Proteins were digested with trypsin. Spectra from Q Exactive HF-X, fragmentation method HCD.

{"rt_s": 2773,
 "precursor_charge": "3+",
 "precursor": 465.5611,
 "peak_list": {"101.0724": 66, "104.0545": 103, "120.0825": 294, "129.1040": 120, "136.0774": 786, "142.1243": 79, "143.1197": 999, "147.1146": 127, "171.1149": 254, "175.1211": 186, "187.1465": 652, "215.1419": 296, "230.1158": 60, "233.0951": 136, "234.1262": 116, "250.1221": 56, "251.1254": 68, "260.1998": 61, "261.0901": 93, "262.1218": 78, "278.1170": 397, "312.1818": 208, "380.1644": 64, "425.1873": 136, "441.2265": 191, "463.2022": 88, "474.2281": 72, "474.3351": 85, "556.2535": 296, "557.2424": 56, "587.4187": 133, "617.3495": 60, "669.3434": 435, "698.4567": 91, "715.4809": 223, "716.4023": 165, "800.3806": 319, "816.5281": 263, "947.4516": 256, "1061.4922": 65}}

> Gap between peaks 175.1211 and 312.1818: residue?
The gap comes to 137.0607. The residue that fits is histidine (H), residue mass 137.0589.

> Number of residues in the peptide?
Its length is 11 residues.

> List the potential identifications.
AVYNFMLDEHR
Estimated confidence: 99%

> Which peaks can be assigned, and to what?
104.0545 is Imm-M | 120.0825 is Imm-F | 136.0774 is Imm-Y | 143.1197 is a2 | 171.1149 is b2 | 175.1211 is y1 | 234.1262 is int. NF-CO | 250.1221 is int. YN-CO | 262.1218 is int. NF | 278.1170 is int. YN | 312.1818 is y2 | 425.1873 is int. YNF | 441.2265 is y3 | 474.2281 is y7++ | 556.2535 is y4 | 669.3434 is y5 | 800.3806 is y6 | 947.4516 is y7 | 1061.4922 is y8
Probable co-eluting peptide: ITQITILK, charge 2, m/z 465.31; its peaks: 147.1146 is y1 | 215.1419 is b2 | 260.1998 is y2 | 474.3351 is y4 | 587.4187 is y5 | 715.4809 is y6 | 816.5281 is y7